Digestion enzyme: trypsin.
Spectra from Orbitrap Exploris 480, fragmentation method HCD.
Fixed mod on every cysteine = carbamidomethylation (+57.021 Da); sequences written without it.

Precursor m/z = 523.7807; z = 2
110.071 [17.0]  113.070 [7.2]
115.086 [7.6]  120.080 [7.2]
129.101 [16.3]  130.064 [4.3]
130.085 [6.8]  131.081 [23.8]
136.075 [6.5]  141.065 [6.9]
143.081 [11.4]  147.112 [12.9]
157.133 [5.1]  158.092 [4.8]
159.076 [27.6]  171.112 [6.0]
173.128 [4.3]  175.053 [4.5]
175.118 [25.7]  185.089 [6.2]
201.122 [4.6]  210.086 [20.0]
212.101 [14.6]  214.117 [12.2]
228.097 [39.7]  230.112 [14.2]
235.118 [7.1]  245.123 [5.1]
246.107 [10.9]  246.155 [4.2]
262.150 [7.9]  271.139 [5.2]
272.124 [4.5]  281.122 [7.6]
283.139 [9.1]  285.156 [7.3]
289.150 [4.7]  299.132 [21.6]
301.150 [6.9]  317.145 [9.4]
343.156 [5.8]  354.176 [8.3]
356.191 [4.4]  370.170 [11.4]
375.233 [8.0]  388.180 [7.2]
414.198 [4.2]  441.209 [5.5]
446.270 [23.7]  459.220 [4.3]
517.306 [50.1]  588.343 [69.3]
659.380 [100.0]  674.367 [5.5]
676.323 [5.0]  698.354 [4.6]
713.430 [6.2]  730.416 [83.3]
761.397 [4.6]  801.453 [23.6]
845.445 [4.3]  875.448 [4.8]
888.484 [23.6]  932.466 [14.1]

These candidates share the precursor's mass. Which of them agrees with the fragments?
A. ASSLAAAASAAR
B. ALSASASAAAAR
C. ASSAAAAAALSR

Choice C (ASSAAAAAALSR). Matched b and y fragment ions: 6 for A, 2 for B and 15 for C.

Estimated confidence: 99%
Fragment assignments: 175.118: y1, 262.150: y2, 375.233: y3, 446.270: y4, 517.306: y5, 588.343: y6, 659.380: y7, 730.416: y8, 801.453: y9, 888.484: y10, 159.076: b2, 246.107: b3, 317.145: b4, 388.180: b5, 459.220: b6, 158.092: y1-NH3, 245.123: y2-NH3, 141.065: b2-H2O, 228.097: b3-H2O, 299.132: b4-H2O, 370.170: b5-H2O, 441.209: b6-H2O, 131.081: a2, 289.150: a4, 115.086: internal-AA-CO, 143.081: internal-AA, 173.128: internal-LS-CO, 201.122: internal-LS, 212.101: internal-SAA-H2O, 214.117: internal-AAA, 230.112: internal-SAA, 285.156: internal-AAAA, 301.150: internal-SAAA